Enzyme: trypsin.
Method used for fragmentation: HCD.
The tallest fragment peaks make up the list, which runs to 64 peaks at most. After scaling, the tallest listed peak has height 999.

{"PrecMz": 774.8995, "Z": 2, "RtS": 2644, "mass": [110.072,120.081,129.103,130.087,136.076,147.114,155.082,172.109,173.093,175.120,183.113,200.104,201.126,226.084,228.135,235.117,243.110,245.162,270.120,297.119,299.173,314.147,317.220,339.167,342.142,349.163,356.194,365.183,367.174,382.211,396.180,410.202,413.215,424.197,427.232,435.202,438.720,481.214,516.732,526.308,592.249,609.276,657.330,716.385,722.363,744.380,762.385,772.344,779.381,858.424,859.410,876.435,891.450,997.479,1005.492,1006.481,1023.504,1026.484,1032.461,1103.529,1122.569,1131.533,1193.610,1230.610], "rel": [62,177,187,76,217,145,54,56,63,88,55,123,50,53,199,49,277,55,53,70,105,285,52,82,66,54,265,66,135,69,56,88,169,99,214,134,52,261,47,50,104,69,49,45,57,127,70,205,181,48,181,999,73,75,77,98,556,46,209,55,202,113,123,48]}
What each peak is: 270.120 = y_2 | 367.174 = y_3 | 424.197 = y_4 | 481.214 = y_5 | 609.276 = y_6 | 722.363 = y_7 | 779.381 = y_8 | 876.435 = y_9 | 438.720 = y_9++ | 1023.504 = y_10 | 1122.569 = y_11 | 1193.610 = y_12 | 228.135 = b_2 | 356.194 = b_3 | 427.232 = b_4 | 349.163 = y_3-H2O | 592.249 = y_6-NH3 | 859.410 = y_9-NH3 | 1006.481 = y_10-NH3 | 339.167 = b_3-NH3 | 410.202 = b_4-NH3 | 155.082 = internal-PG | 172.109 = internal-QA-CO | 200.104 = internal-QA | 235.117 = internal-PH | 243.110 = internal-NQ | 299.173 = internal-QAV | 314.147 = internal-NQA | 413.215 = internal-NQAV | 110.072 = immonium H | 120.081 = immonium F
Leading candidate: INQAVFPGLQGGPHN
Estimated probability: 99%
PTMs: none | Molecular formula: C69H105N21O20 | Theoretical neutral mass: 1547.7845 Da | Share of listed intensity explained: 66% | Bond coverage: 12 of 14 | Observed mass: 1547.784 Da | Specificity: one end was not made by the enzyme | Residues whose order the peaks leave open: I1-N2, H14-N15